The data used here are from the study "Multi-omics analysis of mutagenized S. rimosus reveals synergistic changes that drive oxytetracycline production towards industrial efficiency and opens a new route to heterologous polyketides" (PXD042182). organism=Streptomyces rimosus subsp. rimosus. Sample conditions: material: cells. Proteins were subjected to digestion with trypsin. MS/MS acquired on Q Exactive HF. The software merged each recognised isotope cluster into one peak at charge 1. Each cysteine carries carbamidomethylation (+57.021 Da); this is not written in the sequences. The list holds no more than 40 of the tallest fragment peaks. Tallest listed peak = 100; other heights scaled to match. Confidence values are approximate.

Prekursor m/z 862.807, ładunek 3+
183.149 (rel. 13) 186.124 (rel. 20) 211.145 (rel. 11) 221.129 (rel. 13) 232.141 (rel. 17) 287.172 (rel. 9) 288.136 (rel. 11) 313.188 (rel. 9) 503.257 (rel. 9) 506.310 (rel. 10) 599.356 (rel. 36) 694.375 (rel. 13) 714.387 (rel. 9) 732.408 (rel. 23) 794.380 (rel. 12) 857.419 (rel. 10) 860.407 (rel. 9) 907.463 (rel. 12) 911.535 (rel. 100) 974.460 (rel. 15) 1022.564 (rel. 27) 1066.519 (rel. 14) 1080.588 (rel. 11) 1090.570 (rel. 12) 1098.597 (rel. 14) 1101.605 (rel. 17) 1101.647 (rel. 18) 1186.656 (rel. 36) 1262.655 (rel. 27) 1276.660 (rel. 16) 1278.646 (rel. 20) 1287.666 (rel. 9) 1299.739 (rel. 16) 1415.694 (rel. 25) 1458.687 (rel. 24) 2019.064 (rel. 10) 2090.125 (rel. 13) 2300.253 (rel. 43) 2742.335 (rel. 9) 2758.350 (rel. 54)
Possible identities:
1. TGKPLAGLFDTWLFQPSKPAAAAAK	strong, 90%
Bonds covered: 9 of 24
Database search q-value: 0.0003
Neutral mass: 2585.399 Da
Residues whose order the peaks leave open: T1-K3, P4-L5, L8-T11, F14-Q15, P16-K18, P19-K25
Peak identities: internal-PL-CO = 183.15 | internal-GK = 186.12 | internal-PL = 211.15 | b3 = 287.17 | internal-TW = 288.14 | b7(2+) = 313.19 | y7 = 599.36 | y10 = 911.54 | y11-NH3 = 1022.56 | b11 = 1101.61 | y12 = 1186.66 | b12 = 1287.67 | y13 = 1299.74 | y19 = 2019.06 | y20 = 2090.13 | y22 = 2300.25